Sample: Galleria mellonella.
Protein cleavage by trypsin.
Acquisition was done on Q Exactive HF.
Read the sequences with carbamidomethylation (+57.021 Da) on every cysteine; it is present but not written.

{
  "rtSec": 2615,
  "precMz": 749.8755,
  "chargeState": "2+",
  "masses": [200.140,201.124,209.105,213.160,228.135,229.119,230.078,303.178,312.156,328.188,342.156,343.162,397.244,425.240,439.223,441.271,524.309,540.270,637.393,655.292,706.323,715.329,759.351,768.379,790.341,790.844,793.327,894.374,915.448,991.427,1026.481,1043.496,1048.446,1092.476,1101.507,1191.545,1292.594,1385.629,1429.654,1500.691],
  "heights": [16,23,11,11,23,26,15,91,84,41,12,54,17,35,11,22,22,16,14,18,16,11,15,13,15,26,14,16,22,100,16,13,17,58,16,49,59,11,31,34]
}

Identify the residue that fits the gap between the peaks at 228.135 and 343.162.
The distance between the peaks is 115.027, which fits the residue mass of aspartate (D), 115.027.

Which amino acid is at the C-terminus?
Lysine, K.

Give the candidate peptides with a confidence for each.
* INDIQFIDTYEK: 99%

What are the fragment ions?
- a2+, 200.140
- b2+, 228.135
- b3+, 343.162
- y3+, 439.223
- y4+, 540.270
- y5+, 655.292
- y6+, 768.379
- y7+, 915.448
- y8-NH3+, 1026.481
- y8+, 1043.496

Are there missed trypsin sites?
There are none.